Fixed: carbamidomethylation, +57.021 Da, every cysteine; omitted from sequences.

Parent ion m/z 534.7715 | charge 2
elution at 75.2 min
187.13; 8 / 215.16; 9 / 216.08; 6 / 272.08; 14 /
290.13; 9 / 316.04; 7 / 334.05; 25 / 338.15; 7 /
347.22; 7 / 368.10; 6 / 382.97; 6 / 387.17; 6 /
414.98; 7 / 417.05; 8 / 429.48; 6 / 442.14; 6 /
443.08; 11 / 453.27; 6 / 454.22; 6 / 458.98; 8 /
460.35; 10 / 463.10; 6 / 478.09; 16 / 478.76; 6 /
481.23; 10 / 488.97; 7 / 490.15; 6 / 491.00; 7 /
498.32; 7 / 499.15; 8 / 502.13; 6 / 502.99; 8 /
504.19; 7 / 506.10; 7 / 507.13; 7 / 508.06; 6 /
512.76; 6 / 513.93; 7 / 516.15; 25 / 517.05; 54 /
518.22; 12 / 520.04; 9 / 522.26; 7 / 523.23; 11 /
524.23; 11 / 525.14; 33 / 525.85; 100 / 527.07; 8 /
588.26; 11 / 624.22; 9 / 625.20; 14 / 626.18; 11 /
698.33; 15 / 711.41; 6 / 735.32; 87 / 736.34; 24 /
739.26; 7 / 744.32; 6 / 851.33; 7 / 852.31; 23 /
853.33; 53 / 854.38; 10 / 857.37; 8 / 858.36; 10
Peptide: DW(+31.99)FQLSLK (confidence 0.90)
Elemental formula: C50H73N11O15; Theoretical neutral mass: 1067.5288 Da; Error: -0.3 ppm; Matched intensity: 33%; Bond coverage: 4 of 7; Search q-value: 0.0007; Organism: Escherichia coli; Measured neutral mass: 1067.528 Da; Residues the ladder does not order: D1-W2, S6-K8
Peak annotations:
187.13; 8 unassigned / 215.16; 9 unassigned / 216.08; 6 unassigned / 272.08; 14 unassigned /
290.13; 9 unassigned / 316.04; 7 b2-H2O / 334.05; 25 b2 / 338.15; 7 unassigned /
347.22; 7 y3 / 368.10; 6 unassigned / 382.97; 6 unassigned / 387.17; 6 unassigned /
414.98; 7 unassigned / 417.05; 8 unassigned / 429.48; 6 unassigned / 442.14; 6 unassigned /
443.08; 11 unassigned / 453.27; 6 a3 / 454.22; 6 unassigned / 458.98; 8 unassigned /
460.35; 10 y4 / 463.10; 6 b3-H2O / 478.09; 16 unassigned / 478.76; 6 unassigned /
481.23; 10 b3 / 488.97; 7 unassigned / 490.15; 6 unassigned / 491.00; 7 unassigned /
498.32; 7 unassigned / 499.15; 8 unassigned / 502.13; 6 unassigned / 502.99; 8 unassigned /
504.19; 7 unassigned / 506.10; 7 unassigned / 507.13; 7 unassigned / 508.06; 6 unassigned /
512.76; 6 unassigned / 513.93; 7 unassigned / 516.15; 25 unassigned / 517.05; 54 unassigned /
518.22; 12 unassigned / 520.04; 9 unassigned / 522.26; 7 unassigned / 523.23; 11 unassigned /
524.23; 11 unassigned / 525.14; 33 unassigned / 525.85; 100 parent-H2O(2+) / 527.07; 8 unassigned /
588.26; 11 y5 / 624.22; 9 unassigned / 625.20; 14 unassigned / 626.18; 11 unassigned /
698.33; 15 unassigned / 711.41; 6 unassigned / 735.32; 87 y6 / 736.34; 24 y6 M+1 /
739.26; 7 unassigned / 744.32; 6 unassigned / 851.33; 7 unassigned / 852.31; 23 unassigned /
853.33; 53 unassigned / 854.38; 10 unassigned / 857.37; 8 unassigned / 858.36; 10 unassigned

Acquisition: Derived from Escherichia coli. Sample details: method: C18 nanoLC, Orbitrap Fusion Lumos, positive mode, DDA CID. Proteolytic enzyme: trypsin. The data were collected using CID fragmentation. Fragments were measured at unit resolution, so match them within 0.5 m/z.